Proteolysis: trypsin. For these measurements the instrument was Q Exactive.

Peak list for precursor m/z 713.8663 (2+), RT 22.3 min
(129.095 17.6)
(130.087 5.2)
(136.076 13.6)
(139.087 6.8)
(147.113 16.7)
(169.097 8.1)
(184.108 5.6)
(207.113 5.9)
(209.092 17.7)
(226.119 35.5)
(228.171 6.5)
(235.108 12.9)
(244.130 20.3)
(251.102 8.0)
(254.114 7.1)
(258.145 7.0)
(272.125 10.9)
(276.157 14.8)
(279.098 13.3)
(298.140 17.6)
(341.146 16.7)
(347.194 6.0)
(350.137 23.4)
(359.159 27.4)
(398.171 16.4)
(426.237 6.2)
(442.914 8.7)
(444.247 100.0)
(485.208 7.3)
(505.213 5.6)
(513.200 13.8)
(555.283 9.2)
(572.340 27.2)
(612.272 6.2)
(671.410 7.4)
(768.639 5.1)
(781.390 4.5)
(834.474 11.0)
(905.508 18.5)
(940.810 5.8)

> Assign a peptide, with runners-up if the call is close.
DKDYAYVKPAEK, firm

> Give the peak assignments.
* 444.247 = y4
* 226.119 = b2-H2O
* 359.159 = b3
* 572.340 = y5
* 350.137 = int. DYA
* 244.130 = b2
* 905.508 = y8
* 298.140 = int. PAE
* 147.113 = y1
* 341.146 = b3-H2O
* 398.171 = int. YAY
* 276.157 = y2
* 513.200 = int. DYAY
* 136.076 = Y immonium
* 279.098 = int. DY
* 235.108 = int. YA
* 834.474 = y7
* 169.097 = int. PA
* 251.102 = int. DY-CO
* 671.410 = y6
* 258.145 = y2-H2O
* 228.171 = int. VK
* 426.237 = y4-H2O
* 347.194 = y3
* 207.113 = int. YA-CO
* 130.087 = y1-NH3

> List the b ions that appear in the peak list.
b2 and b3.